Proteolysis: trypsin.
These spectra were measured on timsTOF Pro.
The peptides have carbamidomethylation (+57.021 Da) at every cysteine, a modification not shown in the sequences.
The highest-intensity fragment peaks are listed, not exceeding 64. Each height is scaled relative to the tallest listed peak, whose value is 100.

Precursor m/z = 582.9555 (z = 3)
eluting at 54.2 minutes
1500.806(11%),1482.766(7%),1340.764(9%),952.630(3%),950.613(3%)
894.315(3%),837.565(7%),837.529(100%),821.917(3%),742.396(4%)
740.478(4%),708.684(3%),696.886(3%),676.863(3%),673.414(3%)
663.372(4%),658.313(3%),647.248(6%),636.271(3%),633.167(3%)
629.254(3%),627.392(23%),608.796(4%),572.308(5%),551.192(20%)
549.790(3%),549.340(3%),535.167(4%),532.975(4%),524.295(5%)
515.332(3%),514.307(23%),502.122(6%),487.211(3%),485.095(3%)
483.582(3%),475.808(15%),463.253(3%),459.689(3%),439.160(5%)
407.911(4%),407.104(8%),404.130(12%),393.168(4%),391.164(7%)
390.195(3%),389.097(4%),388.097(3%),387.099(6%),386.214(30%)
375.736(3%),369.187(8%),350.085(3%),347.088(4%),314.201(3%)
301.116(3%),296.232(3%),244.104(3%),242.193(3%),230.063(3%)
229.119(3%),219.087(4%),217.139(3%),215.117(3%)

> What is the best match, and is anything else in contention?
#1 DMCNEFLPIIKPGGR, probability 99%

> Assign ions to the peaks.
y2-NH3 at 215.117 | y6++ at 314.201 | y4-NH3 at 369.187 | y4 at 386.214 | b3-H2O at 389.097 | int NEF at 391.164 | b3 at 407.104 | y9++ at 475.808 | y5 at 514.307 | y10++ at 549.340 | int CNEF at 551.192 | y6 at 627.392 | b5-NH3 at 633.167 | y7 at 740.478 | y13-NH3++ at 742.396 | y8 at 837.529 | y9 at 950.613 | y12 at 1340.764 | y13-H2O at 1482.766 | y13 at 1500.806

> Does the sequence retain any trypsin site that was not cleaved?
The peptide contains none.